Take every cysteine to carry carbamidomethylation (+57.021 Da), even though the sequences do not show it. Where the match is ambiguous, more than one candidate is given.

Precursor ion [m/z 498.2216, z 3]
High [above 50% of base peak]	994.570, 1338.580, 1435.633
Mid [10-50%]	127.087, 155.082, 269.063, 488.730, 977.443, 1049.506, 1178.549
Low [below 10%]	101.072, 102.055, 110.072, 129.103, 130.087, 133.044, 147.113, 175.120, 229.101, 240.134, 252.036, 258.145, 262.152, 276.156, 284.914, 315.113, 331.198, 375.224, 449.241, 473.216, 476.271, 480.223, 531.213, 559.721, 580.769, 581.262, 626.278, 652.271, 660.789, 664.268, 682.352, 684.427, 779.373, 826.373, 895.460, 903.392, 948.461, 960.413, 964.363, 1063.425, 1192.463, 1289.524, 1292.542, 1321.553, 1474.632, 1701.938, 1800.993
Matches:
  GPCETCRQEVEK 99%
PTMs: only the fixed ones | Elemental formula: C58H97N19O23S2 | Monoisotopic mass: 1491.6446 Da | Bonds covered: 8 of 11 | Source protein: NF-X1-type zinc finger protein NFXL1 (NFXL1, Q6ZNB6) | Position in protein: 436-447 | Protein's organism: Homo sapiens | Observed mass: 1491.643 Da
Fragment annotation:
  101.07 Imm-Q
  102.06 Imm-E
  127.09 a2+
  129.10 y1-H2O+
  130.09 y1-NH3+
  133.04 Imm-C(cam)
  147.11 y1+
  155.08 b2+
  258.15 y2-H2O+
  276.16 y2+
  315.11 b3+
  375.22 y3+
  559.72 b9++
  580.77 y9-H2O++
  581.26 y9-NH3++
  660.79 y10-H2O++
  948.46 y7+
  1049.51 y8+
  1178.55 y9+
  1321.55 y10-NH3+
  1338.58 y10+
  1435.63 y11+

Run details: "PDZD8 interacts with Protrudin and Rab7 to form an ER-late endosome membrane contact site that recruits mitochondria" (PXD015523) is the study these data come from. Species of origin: Homo sapiens. Sample conditions: strain: HCT116; material: cells; treatment: DSP crosslinking; extract: immunoprecipitation, on-bead tryptic digest. Proteins were cut into peptides with trypsin. Acquisition instrument: Q Exactive Plus. Processing: isotope clusters collapsed and converted to charge 1; other peaks left as measured.